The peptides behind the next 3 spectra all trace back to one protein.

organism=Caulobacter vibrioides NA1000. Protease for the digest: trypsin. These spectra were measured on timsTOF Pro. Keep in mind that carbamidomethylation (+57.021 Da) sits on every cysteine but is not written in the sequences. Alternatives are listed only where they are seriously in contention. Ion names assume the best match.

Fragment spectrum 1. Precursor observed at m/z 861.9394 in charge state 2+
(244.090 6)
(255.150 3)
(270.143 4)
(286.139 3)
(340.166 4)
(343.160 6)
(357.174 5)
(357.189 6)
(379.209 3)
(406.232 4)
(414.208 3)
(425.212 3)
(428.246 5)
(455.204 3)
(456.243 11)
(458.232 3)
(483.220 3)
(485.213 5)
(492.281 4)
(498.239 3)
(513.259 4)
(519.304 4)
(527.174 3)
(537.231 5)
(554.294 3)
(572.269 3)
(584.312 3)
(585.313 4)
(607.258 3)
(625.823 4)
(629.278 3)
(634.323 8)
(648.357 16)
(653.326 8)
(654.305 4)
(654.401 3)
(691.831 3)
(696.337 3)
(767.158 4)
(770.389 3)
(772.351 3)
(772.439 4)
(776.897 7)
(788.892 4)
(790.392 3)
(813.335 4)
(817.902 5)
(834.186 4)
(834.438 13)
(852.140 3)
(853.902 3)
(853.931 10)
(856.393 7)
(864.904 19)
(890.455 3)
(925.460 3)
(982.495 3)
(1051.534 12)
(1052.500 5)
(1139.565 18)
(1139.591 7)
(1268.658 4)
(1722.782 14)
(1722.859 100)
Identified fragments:
ion	m/z
y_4	406.232
y_5	519.304
y_6	648.357
y_7	834.438
y_10	1139.565
y_11^2+	634.323
y_14^2+	776.897
b_4	343.160
b_5	456.243
b_6	584.312
b_7-H2O	653.326
b_7-NH3	654.305
internal-GDL	286.139
internal-DLQ	357.174
Assignment: VAGDLQSAFWELSATK (99%)

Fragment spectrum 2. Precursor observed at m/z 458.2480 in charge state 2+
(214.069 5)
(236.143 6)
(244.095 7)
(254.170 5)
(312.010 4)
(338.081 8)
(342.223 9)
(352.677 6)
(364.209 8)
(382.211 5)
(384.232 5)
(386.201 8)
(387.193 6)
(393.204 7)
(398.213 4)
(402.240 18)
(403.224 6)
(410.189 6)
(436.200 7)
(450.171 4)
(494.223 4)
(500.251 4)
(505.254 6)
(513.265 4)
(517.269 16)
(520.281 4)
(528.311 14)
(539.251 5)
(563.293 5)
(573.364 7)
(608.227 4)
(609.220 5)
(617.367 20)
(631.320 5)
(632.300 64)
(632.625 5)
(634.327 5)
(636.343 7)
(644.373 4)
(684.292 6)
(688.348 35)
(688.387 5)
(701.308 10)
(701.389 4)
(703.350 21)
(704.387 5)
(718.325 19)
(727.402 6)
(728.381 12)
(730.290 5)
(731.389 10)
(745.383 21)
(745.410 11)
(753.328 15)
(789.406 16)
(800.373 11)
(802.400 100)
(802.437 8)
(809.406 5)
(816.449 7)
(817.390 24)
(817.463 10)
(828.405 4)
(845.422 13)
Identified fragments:
ion	m/z
y_4	402.240
y_5	517.269
y_6	632.300
y_7	745.383
y_8	802.400
y_4-H2O	384.232
y_5-NH3	500.251
Assignment: IGIDDGAVR (99%)

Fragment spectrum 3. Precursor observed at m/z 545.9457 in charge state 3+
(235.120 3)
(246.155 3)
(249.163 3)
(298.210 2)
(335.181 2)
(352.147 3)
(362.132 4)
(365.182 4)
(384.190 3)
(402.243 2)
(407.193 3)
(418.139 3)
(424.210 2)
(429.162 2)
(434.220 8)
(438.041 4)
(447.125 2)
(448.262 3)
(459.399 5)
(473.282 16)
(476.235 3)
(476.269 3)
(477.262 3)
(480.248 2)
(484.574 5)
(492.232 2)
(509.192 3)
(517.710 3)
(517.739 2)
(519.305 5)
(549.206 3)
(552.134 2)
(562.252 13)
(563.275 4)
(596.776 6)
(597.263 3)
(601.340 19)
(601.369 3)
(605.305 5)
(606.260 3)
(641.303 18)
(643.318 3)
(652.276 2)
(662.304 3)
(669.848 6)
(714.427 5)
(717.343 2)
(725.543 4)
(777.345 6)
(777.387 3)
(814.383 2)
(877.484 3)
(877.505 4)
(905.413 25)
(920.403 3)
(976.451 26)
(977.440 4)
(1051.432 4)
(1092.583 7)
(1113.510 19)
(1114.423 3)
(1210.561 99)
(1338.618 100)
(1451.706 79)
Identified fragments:
ion	m/z
y_5	605.305
y_8	905.413
y_9	976.451
y_10	1113.510
y_11	1210.561
y_12^2+	641.303
y_13	1338.618
y_14	1451.706
y_14^3+	484.574
b_3	298.210
y_11-H2O^2+	596.776
y_14-H2O^2+	717.343
internal-PH	235.120
internal-PHAQGD	606.260
Assignment: ALIGAPHAQGDGEMLR (99%)

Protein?
histidine kinase (CCNA_01352, A0A0H3C728).

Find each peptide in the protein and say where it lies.
VAGDLQSAFWELSATK (47-62), ALIGAPHAQGDGEMLR (72-87), IGIDDGAVR (409-417).

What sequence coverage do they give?
The protein has 543 residues and they cover 41 of them (8%).